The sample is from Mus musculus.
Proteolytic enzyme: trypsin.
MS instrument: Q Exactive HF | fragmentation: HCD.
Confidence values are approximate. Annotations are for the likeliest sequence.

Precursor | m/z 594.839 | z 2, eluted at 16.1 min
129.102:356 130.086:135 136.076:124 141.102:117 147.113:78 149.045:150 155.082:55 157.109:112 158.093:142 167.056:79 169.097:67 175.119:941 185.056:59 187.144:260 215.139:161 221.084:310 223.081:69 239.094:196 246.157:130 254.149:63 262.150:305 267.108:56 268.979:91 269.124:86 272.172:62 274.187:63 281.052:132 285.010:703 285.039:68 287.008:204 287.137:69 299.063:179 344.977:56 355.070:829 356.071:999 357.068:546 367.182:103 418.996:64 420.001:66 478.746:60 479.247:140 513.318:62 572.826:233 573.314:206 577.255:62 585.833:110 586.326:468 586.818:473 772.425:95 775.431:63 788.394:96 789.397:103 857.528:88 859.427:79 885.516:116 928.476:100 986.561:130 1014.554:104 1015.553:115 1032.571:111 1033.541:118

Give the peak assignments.
175.12: y1 +R; 775.43: y7; 1032.57: y10 +GTV; 513.32: b5; 772.43: b8 +TGT; 885.52: b9 +L; 1014.55: b10 +E; 157.11: y1-H2O; 158.09: y1-NH3; 287.14: y2-NH3; 1015.55: y10-NH3; 986.56: a10; 585.83: precursor-H2O²⁺; 586.33: precursor-NH3²⁺

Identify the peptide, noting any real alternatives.
  RGTVVTGTLER - high, 99%